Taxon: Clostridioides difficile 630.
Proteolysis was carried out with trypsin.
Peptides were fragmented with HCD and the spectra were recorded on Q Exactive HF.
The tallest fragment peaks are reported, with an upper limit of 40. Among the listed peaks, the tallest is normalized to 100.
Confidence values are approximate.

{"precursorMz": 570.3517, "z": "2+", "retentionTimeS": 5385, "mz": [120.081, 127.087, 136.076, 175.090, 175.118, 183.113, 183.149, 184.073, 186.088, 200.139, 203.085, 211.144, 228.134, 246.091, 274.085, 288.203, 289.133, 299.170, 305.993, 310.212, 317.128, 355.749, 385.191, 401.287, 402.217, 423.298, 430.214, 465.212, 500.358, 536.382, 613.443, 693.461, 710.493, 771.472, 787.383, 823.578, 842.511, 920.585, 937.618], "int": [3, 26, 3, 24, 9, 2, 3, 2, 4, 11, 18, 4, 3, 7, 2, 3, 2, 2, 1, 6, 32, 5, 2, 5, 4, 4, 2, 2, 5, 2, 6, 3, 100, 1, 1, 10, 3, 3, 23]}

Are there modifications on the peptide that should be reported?
No reportable modification.

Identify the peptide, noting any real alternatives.
AMNLPLVIIR - confident, 99%

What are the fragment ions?
y6 at 710.493 | b3 at 317.128 | a2 at 175.090 | y8 at 937.618 | b2 at 203.085 | int(NL-CO) at 200.139 | y7 at 823.578 | y1 at 175.118 | int(MN) at 246.091 | y5 at 613.443 | int(PLV) at 310.212 | y3 at 401.287 | y6^2+ at 355.749 | y4 at 500.358 | int(LPLV) at 423.298 | int(LP) at 211.144 | a4 at 402.217 | int(LP-CO) at 183.149 | y6-NH3 at 693.461 | y8-NH3 at 920.585 | y2 at 288.203 | int(NL) at 228.134 | b4 at 430.214 | int(PLVII) at 536.382 | a3 at 289.133

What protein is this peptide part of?
Transcriptional regulator, Purine operon repressor (purR, Q181B6), residues 151 to 160.

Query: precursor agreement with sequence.
The error is -0.7 ppm relative to the theoretical m/z of 570.3521.

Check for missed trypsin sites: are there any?
Missed cleavages: none.

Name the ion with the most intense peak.
m/z 710.493: y6, the last 6 residues (PLVIIR), charge 1+.